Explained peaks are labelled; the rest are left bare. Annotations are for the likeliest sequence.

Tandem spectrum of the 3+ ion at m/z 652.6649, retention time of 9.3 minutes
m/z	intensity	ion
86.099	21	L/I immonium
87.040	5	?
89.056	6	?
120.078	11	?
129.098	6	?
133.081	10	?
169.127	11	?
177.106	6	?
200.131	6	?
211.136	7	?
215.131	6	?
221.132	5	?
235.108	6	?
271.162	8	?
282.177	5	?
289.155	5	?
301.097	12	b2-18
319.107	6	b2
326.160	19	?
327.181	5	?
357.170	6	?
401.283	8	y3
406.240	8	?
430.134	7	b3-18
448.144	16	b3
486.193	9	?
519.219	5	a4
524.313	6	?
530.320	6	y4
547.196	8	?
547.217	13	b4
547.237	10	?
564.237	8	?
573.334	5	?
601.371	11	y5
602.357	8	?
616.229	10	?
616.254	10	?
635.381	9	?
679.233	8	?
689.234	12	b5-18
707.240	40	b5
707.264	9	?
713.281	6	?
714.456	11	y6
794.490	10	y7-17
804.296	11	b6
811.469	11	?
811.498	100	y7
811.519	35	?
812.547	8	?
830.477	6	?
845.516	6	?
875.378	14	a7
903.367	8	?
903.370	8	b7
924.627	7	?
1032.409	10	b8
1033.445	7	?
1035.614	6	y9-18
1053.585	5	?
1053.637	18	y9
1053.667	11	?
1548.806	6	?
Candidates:
1. [+57.0215]-C[+57.0215]TEVC[+57.0215]PVEIPLAELIR, probability 0.75
Measured neutral mass: 1954.973 Da

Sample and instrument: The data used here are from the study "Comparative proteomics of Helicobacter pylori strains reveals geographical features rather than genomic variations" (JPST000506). Sample conditions: organism: Helicobacter pylori. Proteins were digested with trypsin.